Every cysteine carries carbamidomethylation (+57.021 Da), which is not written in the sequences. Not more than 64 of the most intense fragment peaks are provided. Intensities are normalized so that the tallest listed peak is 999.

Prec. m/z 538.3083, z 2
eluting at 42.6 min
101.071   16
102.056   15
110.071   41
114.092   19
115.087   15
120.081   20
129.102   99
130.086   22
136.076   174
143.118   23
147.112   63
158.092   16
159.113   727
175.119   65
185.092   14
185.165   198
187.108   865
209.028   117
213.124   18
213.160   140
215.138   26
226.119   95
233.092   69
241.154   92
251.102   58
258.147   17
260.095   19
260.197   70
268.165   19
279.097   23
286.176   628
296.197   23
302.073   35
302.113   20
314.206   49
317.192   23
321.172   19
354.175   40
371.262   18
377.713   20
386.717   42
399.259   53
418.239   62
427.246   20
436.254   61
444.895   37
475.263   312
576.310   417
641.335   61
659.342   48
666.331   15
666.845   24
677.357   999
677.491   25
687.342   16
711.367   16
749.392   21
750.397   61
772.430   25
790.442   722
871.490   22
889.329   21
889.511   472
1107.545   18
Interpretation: SVVLTTGTAAR
Probability: 99%
Next best: none
Mods: none
Precursor mass error: -1.2 ppm
Share of listed intensity explained: 79%
Cleavages seen: 8 of 10
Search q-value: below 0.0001
Order not fixed by the main ion series: S1-V2
Annotation: 158.092 [y1-NH3], 159.113 [a2], 175.119 [y1], 185.165 [int. VL-CO], 187.108 [b2], 213.160 [int. VL], 215.138 [int. LT], 268.165 [b3-H2O], 286.176 [b3], 296.197 [int. VLT-H2O], 314.206 [int. VLT], 317.192 [y3], 386.717 [y8-H2O²⁺], 399.259 [b4], 418.239 [y4], 436.254 [y9-H2O²⁺], 475.263 [y5], 576.310 [y6], 659.342 [y7-H2O], 677.357 [y7], 772.430 [y8-H2O], 790.442 [y8], 889.511 [y9]

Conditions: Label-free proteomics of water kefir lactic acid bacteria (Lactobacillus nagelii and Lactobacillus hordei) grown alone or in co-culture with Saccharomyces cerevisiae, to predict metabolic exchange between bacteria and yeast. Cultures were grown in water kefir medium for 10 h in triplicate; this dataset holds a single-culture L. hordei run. Proteolysis was carried out with trypsin. Acquired on Q Exactive HF with HCD.